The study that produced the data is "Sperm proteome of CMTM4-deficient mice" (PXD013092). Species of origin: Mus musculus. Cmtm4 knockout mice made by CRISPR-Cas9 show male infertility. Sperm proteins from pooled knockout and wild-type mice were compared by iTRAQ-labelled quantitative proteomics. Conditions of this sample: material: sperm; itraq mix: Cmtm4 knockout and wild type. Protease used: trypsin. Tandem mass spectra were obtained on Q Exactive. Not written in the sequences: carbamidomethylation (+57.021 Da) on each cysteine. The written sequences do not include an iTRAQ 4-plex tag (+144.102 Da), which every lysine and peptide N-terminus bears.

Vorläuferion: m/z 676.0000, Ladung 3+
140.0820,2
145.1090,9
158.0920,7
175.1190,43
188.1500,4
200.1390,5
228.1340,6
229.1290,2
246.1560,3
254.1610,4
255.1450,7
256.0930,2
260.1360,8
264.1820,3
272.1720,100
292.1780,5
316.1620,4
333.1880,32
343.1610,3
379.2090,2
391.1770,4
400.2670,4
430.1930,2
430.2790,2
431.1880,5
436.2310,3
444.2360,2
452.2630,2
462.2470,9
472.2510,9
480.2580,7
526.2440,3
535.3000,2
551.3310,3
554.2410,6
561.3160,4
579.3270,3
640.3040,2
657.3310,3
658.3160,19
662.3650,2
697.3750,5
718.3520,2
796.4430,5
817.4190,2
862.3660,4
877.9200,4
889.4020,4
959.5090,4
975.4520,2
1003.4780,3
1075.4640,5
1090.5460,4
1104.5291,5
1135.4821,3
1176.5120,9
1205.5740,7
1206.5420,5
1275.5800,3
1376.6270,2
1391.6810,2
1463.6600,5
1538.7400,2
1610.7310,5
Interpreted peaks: 272.1720: y2 | 175.1190: y1 | 472.2510: internal-DTVR | 462.2470: b3-H2O | 145.1090: whole tag | 255.1450: y2-NH3 | 158.0920: y1-NH3 | 480.2580: b3 | 292.1780: b1 | 877.9200: b16++ | 561.3160: b4-H2O | 254.1610: y2-H2O | 579.3270: b4 | 264.1820: a1 | 551.3310: a4 | 379.2090: b2 | 452.2630: a3 | 662.3650: b5-H2O
Match: FSTVTGESGSADTVRDPR
Confidence: 90%
Modified residues: only the fixed ones; Precursor error: -5.1 ppm; Intensity explained: 51%; Protein match: Catalase (Cat, P24270); Location: 113-130; Organism: Mus musculus